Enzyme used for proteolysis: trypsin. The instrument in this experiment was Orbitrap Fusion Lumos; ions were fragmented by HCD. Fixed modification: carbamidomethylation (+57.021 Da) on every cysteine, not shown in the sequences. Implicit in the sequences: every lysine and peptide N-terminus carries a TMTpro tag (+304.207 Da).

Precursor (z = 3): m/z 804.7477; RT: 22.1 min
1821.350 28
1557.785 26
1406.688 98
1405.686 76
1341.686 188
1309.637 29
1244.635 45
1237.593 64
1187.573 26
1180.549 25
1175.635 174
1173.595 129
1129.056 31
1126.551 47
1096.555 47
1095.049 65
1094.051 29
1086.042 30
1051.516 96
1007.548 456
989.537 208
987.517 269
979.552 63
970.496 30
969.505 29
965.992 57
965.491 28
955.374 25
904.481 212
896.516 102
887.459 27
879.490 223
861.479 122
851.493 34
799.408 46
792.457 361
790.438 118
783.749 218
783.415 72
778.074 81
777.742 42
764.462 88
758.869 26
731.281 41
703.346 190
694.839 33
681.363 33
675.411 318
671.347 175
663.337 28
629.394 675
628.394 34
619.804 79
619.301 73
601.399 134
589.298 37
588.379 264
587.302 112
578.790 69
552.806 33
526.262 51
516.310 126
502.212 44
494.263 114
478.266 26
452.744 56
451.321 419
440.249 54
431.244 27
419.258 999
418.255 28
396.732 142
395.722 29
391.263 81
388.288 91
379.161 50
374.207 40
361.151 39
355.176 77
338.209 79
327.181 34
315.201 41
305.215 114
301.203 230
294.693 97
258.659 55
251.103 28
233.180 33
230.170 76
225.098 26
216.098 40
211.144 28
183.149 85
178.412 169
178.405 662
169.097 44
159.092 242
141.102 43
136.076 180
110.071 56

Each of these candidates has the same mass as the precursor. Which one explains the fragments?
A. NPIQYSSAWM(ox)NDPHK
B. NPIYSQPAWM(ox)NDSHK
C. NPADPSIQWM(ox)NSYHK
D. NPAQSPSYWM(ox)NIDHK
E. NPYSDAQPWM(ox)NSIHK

NPIYSQPAWM(ox)NDSHK, candidate B. The b and y ion matches total 9 for A, 22 for B, 5 for C, 5 for D and 5 for E.

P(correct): 99%
Fragment matches:
110.071  imm H
136.076  imm Y
141.102  int PA-CO
159.092  imm W
169.097  int PA
183.149  int PI-CO
211.144  int PI
216.098  int SQ
225.098  int SH
251.103  int YS
294.693  y2^2
305.215  tag ion
338.209  y3^2
355.176  int PAW
361.151  int YSQ-H2O
374.207  int PIY
379.161  int YSQ
391.263  a1
395.722  y4^2
419.258  b1
451.321  y1
452.744  y5^2
494.263  y6-CH4SO^2
502.212  int PAWM(ox)
516.310  b2
526.262  y6^2
587.302  y7-CH4SO^2
588.379  y2
589.298  int PIYSQ
601.399  a3
619.301  y7^2
619.804  y7^2 M+1
629.394  b3
671.347  y9-CH4SO^2
675.411  y3
694.839  y9-NH3^2
703.346  y9^2
731.281  int PAWM(ox)ND
758.869  y10-NH3^2
764.462  a4
783.415  p-CH4SO^3
790.438  y4
792.457  b4
851.493  a5
861.479  b5-H2O
879.490  b5
887.459  y5-NH3
904.481  y5
979.552  a6
987.517  y6-CH4SO
989.537  b6-H2O
1007.548  b6
1051.516  y6
1173.595  y7-CH4SO
1175.635  b8
1237.593  y7
1244.635  y8-CH4SO
1341.686  y9-CH4SO
1405.686  y9
1406.688  y9 M+1